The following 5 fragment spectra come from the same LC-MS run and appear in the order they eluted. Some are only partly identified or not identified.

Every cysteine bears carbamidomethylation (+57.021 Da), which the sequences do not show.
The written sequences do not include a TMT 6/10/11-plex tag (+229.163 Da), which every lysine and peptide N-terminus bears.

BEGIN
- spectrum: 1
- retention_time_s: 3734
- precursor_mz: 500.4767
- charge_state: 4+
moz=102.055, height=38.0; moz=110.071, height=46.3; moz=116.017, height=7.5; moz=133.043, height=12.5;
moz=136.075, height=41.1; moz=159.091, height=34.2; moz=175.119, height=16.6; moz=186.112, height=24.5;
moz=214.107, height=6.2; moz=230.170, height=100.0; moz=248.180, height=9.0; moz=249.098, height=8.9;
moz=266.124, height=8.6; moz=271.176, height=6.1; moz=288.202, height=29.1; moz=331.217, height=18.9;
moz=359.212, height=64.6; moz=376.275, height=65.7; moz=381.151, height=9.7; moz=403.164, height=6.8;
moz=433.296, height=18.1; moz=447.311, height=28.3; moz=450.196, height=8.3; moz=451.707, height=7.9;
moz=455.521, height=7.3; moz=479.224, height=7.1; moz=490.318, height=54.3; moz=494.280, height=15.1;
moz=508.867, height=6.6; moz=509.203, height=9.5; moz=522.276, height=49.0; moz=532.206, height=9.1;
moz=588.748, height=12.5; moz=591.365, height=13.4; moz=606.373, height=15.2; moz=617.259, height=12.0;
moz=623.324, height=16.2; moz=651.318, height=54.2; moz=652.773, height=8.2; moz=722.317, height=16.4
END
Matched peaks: 102.055 E immonium, 133.043 C(cam) immonium, 136.075 Y immonium, 230.170 intact tag, 331.217 a1+, 359.212 b1+, 376.275 y1+, 447.311 y2+, 494.280 a2+, 522.276 b2+, 532.206 y6++, 588.748 y7++, 623.324 a3+, 651.318 b3+
Call: EYEATLEECCAK + a calcium ion in place of two protons (+37.947 Da) (site open) [highly likely]

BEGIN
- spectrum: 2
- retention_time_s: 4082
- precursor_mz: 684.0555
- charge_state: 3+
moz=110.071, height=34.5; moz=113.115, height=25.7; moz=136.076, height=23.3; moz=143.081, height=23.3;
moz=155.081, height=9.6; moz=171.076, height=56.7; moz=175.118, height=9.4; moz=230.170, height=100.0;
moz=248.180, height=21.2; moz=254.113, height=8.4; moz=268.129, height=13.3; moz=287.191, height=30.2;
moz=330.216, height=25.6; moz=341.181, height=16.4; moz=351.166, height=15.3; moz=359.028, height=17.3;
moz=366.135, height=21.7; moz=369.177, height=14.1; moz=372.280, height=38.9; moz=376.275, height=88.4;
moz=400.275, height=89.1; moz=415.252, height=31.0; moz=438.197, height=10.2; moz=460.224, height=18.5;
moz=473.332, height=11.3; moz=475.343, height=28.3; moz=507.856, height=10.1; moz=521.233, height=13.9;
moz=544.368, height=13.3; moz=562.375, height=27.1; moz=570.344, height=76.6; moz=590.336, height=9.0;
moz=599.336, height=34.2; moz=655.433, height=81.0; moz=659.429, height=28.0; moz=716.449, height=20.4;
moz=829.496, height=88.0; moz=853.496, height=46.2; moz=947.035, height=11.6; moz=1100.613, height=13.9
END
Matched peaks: 143.081 internal P(ox)G-CO, 155.081 internal GP, 171.076 internal P(ox)G, 230.170 intact tag, 268.129 internal P(ox)GP, 287.191 b1+, 330.216 y4++, 341.181 internal GLP(ox)G, 369.177 internal PP(ox)GT, 372.280 a2+, 376.275 y1+, 400.275 b2+, 415.252 y6++, 438.197 internal P(ox)GPP(ox)G, 475.343 y2+, 544.368 y3-H2O+, 562.375 y3+, 570.344 b4+, 590.336 y10-H2O++, 599.336 y10++, 659.429 y4+, 716.449 y5+, 829.496 y6+, 853.496 b7+, 1100.613 y9+
Call: GIP(ox)GLP(ox)GPP(ox)GTP(ox)GPSVK [more likely than not]

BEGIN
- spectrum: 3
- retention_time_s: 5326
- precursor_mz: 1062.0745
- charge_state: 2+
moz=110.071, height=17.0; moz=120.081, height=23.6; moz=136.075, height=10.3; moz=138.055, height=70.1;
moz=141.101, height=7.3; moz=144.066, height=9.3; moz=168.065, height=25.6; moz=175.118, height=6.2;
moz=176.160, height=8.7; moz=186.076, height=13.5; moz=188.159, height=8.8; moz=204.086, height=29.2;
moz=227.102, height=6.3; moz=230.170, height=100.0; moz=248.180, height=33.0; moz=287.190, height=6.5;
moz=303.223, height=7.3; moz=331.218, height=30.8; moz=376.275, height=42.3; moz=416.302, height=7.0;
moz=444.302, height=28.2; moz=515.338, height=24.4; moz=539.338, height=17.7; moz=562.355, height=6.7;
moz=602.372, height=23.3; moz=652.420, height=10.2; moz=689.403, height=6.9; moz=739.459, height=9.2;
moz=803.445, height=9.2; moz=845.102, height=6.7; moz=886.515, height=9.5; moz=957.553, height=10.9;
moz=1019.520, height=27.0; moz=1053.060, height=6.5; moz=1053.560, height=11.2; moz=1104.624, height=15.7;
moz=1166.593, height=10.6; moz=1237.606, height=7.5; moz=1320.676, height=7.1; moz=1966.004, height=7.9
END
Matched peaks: 120.081 F immonium, 136.075 Y immonium, 230.170 intact tag, 303.223 a1+, 331.218 b1+, 376.275 y1+, 416.302 a2+, 444.302 b2+, 515.338 b3+, 539.338 y2+, 602.372 b4+, 652.420 y3+, 689.403 b5+, 739.459 y4+, 803.445 b6+, 886.515 y5+, 957.553 y6+, 1019.520 b8+, 1053.060 p-H2O++, 1053.560 p-NH3++, 1104.624 y7+, 1166.593 b9+, 1237.606 b10+
Call: TLASSNTDFAFSLYK [almost certain]
Specificity: one end was not made by the enzyme

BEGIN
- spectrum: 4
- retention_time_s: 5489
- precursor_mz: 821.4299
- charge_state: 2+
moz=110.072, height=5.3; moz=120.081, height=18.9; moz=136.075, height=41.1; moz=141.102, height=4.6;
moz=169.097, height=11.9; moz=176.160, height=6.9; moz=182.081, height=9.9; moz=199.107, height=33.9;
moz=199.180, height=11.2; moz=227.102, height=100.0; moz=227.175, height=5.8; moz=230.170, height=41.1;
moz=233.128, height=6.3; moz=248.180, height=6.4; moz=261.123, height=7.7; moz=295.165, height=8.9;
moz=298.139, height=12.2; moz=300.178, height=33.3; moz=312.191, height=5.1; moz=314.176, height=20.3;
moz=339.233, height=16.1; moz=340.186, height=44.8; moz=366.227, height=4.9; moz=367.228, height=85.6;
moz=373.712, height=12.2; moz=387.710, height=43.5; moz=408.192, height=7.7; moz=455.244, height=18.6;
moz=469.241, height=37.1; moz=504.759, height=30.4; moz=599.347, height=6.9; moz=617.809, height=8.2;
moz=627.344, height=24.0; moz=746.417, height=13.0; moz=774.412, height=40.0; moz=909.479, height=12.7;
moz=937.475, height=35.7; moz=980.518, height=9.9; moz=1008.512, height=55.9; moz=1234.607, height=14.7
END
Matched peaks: 110.072 H immonium, 120.081 F immonium, 136.075 Y immonium, 141.102 internal AP-CO, 169.097 internal AP, 182.081 y1+, 199.107 internal PE-CO, 199.180 internal LL-CO, 227.102 internal PE, 227.175 internal LL, 230.170 intact tag, 233.128 internal PY-CO, 261.123 internal PY, 295.165 y2+, 298.139 internal APE, 339.233 a1+, 340.186 internal PEL, 367.228 b1+, 408.192 internal PYF, 469.241 b5++, 504.759 b6++, 599.347 a3+, 617.809 b8++, 627.344 b3+, 746.417 a4+, 774.412 b4+, 909.479 a5+, 937.475 b5+, 980.518 a6+, 1008.512 b6+, 1234.607 b8+
Call: HPYFYAPELLY [almost certain]
Specificity: one end was not made by the enzyme

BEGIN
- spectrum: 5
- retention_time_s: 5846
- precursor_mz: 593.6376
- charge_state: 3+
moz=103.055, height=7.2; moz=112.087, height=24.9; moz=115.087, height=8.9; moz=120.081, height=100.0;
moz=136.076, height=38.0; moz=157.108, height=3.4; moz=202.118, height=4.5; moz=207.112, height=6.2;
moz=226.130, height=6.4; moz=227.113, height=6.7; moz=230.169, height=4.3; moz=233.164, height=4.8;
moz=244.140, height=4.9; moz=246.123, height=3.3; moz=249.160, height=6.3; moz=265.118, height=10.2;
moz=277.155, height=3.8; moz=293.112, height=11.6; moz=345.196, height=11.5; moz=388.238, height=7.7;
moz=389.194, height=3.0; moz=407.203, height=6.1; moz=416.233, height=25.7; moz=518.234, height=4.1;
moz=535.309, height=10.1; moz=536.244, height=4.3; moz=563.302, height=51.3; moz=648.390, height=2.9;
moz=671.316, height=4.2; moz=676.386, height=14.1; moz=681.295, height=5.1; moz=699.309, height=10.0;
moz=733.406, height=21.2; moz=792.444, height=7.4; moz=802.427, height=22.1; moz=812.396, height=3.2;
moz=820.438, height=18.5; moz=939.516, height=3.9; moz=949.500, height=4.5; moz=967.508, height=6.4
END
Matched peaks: 112.087 R-NH3 immonium, 120.081 F immonium, 136.076 Y immonium, 157.108 y1-H2O+, 226.130 y2-H2O+, 227.113 y2-NH3+, 230.169 intact tag, 244.140 y2+, 249.160 internal LY-CO, 265.118 internal YE-CO, 277.155 internal LY, 293.112 internal YE, 345.196 b1+, 388.238 a2+, 389.194 y3-H2O+, 407.203 y3+, 416.233 b2+, 518.234 y4-H2O+, 535.309 a3+, 536.244 y4+, 563.302 b3+, 648.390 a4+, 676.386 b4+, 681.295 y5-H2O+, 699.309 y5+, 733.406 b5+, 792.444 a6+, 802.427 b6-H2O+, 812.396 y6+, 820.438 b6+, 939.516 a7+, 949.500 b7-H2O+, 967.508 b7+
Call: DAFLGSFLYEYS(-h2o)R [more likely than not]

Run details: Sample organism: Bos taurus. The study asks how the plasma proteome of dairy cows changes during the transition from late pregnancy to early lactation, and whether it differs between over-conditioned (high body condition score) and normal cows. Plasma from 5 cows per group at days -49, +7 and +21 relative to calving was measured by TMT 10plex quantitative proteomics, with a pooled internal standard in each plex. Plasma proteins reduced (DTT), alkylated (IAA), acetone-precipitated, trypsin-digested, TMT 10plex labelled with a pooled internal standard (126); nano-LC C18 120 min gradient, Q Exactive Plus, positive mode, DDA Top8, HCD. Experimental condition: strain: Holstein; material: blood plasma. Cleavage enzyme: trypsin. Acquired on Q Exactive Plus.